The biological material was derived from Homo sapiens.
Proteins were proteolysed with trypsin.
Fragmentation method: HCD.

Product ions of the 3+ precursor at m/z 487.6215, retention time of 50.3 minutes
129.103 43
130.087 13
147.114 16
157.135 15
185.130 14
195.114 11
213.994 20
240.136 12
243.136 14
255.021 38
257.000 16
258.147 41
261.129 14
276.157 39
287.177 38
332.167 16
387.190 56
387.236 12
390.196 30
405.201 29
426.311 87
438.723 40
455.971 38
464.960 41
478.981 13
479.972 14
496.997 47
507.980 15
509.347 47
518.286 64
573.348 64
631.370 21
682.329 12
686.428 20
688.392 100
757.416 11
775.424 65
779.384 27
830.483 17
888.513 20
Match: KLALM(+15.99)LSGLIEEK
Assignment confidence: very strong
Alternative assignments: none found
Modified residues: oxidation on M5
Precursor mass error: +7.3 ppm
Share of listed intensity explained: 70%
Backbone bonds with an ion: 9 of 12
Species: Homo sapiens
Order not fixed by the main ion series: K1-L4
What each peak is: y1-H2O at 129.103; y1-NH3 at 130.087; y1 at 147.114; int(LA-CO) at 157.135; int(LA) at 185.130; int(IE) at 243.136; y2-H2O at 258.147; int(LM(+15.99)) at 261.129; y2 at 276.157; b5²⁺ at 287.177; int(ALM(+15.99)) at 332.167; y3-H2O at 387.190; b7²⁺ at 387.236; y3 at 405.201; b4 at 426.311; b5-CH4SO at 509.347; y4 at 518.286; b5 at 573.348; y5 at 631.370; b6 at 686.428; y6 at 688.392; y7-H2O at 757.416; y7 at 775.424; b8 at 830.483; y8 at 888.513